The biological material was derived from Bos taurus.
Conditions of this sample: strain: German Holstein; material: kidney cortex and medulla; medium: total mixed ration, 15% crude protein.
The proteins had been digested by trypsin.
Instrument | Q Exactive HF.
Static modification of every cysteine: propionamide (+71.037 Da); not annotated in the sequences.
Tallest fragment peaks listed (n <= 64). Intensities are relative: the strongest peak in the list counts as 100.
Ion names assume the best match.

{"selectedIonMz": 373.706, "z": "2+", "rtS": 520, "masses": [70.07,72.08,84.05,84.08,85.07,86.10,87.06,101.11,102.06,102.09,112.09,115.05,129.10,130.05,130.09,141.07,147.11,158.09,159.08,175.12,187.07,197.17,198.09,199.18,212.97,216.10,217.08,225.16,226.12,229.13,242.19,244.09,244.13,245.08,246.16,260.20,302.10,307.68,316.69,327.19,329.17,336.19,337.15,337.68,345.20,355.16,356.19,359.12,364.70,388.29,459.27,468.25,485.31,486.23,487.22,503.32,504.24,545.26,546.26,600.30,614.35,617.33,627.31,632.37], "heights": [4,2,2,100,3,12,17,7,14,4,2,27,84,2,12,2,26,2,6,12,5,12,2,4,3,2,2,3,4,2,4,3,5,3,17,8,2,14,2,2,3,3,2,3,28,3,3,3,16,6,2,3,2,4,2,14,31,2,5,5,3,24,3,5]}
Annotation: 147.11 -> y1 +K, 260.20 -> y2 +L, 388.29 -> y3 +K, 503.32 -> y4 +D, 632.37 -> y5 +E, 316.69 -> y5²⁺, 345.20 -> y6²⁺ +G, 115.05 -> b2 +GG, 244.09 -> b3 +E, 359.12 -> b4 +D, 487.22 -> b5 +K, 600.30 -> b6 +L, 129.10 -> y1-H2O, 130.09 -> y1-NH3, 242.19 -> y2-H2O, 485.31 -> y4-H2O, 614.35 -> y5-H2O, 307.68 -> y5-H2O²⁺, 336.19 -> y6-H2O²⁺, 87.06 -> a2, 216.10 -> a3, 364.70 -> precursor-H2O²⁺, 302.10 -> int. GED, 84.05 -> imm. E-H2O, 84.08 -> imm. K-NH3, 86.10 -> imm. L/I, 101.11 -> imm. K, 102.06 -> imm. E
Proposed peptides:
1. GGEDKLK 99%
Modifications: none
Elemental formula: C31H55N9O12
Theoretical neutral mass: 745.3970 Da
Intensity explained: 69%
Bonds covered: 6 of 6
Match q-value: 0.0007
Source protein: 14-3-3 protein epsilon (YWHAE, P62261)
Position in protein: 74-80
Organism: Bos taurus
Neutral mass: 745.397 Da